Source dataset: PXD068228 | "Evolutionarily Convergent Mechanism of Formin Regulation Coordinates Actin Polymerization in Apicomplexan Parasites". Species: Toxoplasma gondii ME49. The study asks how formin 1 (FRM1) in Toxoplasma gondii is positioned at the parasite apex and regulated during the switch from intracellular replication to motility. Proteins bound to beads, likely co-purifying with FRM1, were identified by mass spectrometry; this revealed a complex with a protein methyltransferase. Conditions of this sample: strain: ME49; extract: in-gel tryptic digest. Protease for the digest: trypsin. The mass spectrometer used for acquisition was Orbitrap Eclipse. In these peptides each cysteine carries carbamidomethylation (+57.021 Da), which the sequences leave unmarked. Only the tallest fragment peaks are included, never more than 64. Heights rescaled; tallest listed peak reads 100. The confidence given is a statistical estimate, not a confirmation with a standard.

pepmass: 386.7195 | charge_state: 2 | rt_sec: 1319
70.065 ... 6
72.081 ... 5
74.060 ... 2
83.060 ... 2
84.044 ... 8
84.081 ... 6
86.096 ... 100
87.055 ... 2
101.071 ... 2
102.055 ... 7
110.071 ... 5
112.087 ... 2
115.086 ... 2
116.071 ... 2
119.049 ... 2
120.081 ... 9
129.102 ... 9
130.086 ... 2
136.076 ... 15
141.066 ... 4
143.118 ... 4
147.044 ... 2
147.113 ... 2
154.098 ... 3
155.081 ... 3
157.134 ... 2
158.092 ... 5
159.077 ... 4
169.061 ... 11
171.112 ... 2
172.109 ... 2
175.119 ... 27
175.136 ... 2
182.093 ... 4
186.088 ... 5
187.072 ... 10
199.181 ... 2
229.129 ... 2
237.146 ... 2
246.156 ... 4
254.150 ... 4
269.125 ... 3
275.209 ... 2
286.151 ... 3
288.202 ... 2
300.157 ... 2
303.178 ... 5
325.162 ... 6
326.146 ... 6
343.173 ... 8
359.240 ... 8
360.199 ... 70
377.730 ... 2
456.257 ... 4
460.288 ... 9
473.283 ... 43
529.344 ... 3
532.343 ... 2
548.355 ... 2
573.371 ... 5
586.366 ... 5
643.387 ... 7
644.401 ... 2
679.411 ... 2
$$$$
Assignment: DALIGQR
P(correct): 0.98
Other contenders: none in contention
Modified residues: none; Elemental formula: C32H57N11O11; Precursor mass error: +0.7 ppm; Intensity explained: 66%; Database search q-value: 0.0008; Residues the ladder does not order: D1-A2
Peak labels: 84.044 = Q-NH3 immonium, 86.096 = L/I immonium, 101.071 = Q immonium, 112.087 = R-NH3 immonium, 143.118 = internal-IG-CO, 158.092 = y1-NH3, 159.077 = a2, 169.061 = b2-H2O, 171.112 = internal-IG, 175.119 = y1, 186.088 = internal-GQ, 187.072 = b2, 237.146 = y4²⁺, 286.151 = y2-NH3, 300.157 = b3, 303.178 = y2, 343.173 = y3-NH3, 360.199 = y3, 456.257 = y4-NH3, 473.283 = y4, 586.366 = y5